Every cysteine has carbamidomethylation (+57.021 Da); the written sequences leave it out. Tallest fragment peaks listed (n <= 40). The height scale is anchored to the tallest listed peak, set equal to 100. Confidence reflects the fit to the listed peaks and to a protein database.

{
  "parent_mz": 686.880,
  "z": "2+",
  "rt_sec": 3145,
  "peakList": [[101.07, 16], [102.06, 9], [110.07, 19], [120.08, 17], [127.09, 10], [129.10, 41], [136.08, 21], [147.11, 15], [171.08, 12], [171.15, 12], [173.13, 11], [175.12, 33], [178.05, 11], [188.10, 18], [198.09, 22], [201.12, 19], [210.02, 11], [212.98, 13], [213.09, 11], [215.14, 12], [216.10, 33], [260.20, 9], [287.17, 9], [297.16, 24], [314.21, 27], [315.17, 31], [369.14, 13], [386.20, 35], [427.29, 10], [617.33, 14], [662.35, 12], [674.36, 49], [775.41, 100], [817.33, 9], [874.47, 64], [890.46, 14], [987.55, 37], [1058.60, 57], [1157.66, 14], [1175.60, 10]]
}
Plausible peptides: {"NTVALVTGGASGLGR": "99%"}
Modified residues: none
Bonds covered: 8 of 14
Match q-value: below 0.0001
Protein: 3-hydroxyacyl-CoA dehydrogenase type-2 (DPMN_000491, A0A9D4RRT7)
Position in protein: 9-23
Protein's organism: Dreissena polymorpha
Measured neutral mass: 1371.745 Da
Order not fixed by the main ion series: N1-T2, G9-G14
Ion assignments:
| m/z | ion |
|---|---|
| 175.12 | y_1 |
| 617.33 | y_7 |
| 674.36 | y_8 |
| 775.41 | y_9 |
| 874.47 | y_10 |
| 987.55 | y_11 |
| 1058.60 | y_12 |
| 1157.66 | y_13 |
| 216.10 | b_2 |
| 315.17 | b_3 |
| 386.20 | b_4 |
| 198.09 | b_2-H2O |
| 297.16 | b_3-H2O |
| 188.10 | a_2 |
| 287.17 | a_3 |
| 173.13 | int TV-CO |
| 201.12 | int TV |
| 314.21 | int LVT |

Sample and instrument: The sample originates from Dreissena polymorpha. Peptides were generated by digestion with trypsin. Instrument | Q Exactive HF.